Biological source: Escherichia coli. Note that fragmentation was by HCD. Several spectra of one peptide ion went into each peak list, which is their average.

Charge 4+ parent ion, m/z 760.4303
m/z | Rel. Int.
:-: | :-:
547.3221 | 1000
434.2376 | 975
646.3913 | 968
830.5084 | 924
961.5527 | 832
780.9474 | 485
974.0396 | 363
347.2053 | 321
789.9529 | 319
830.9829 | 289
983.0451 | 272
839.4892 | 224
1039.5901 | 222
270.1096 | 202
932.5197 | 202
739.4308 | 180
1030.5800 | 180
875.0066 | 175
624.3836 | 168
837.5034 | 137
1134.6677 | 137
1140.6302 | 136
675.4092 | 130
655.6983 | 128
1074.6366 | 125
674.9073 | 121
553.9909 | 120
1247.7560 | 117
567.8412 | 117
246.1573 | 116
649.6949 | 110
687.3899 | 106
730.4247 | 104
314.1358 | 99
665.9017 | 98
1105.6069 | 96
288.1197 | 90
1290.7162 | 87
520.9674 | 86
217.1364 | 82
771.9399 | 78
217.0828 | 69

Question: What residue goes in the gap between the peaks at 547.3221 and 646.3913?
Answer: A difference of 99.0692 is observed; it matches valine (V), residue mass 99.0684.

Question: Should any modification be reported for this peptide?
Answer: Negative.

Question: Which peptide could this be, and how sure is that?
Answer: KILLMHTPTVLTETVADTLMALVLSTAR 0.99

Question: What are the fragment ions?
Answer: {"internal-DT": 217.0828, "y2": 246.1573, "internal-ADT-H2O": 270.1096, "internal-ADT": 288.1197, "y3": 347.2053, "y4": 434.2376, "y5": 547.3221, "b10^2": 567.8412, "b11^2": 624.3836, "y6": 646.3913, "b18^3": 655.6983, "b12-H2O^2": 665.9017, "b12^2": 674.9073, "b12^2 iso1": 675.4092, "b13-H2O^2": 730.4247, "b13^2": 739.4308, "b14-H2O^2": 780.9474, "b14^2": 789.9529, "y8": 830.5084, "b7": 837.5034, "b15^2": 839.4892, "b16^2": 875.0066, "b17^2": 932.5197, "y9": 961.5527, "b18-H2O^2": 974.0396, "b18^2": 983.0451, "b19-H2O^2": 1030.5800, "b19^2": 1039.5901, "y10": 1074.6366, "b10": 1134.6677, "b21^2": 1140.6302, "b11": 1247.7560, "y12": 1290.7162}

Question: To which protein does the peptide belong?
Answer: Glyoxylate/hydroxypyruvate reductase B (ghrB, P37666), residues 89 to 116.

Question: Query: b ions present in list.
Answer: b7, b10, b11, b12, b13, b14, b15, b16, b17, b18, b19 and b21.

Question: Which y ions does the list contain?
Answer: y2, y3, y4, y5, y6, y8, y9, y10 and y12.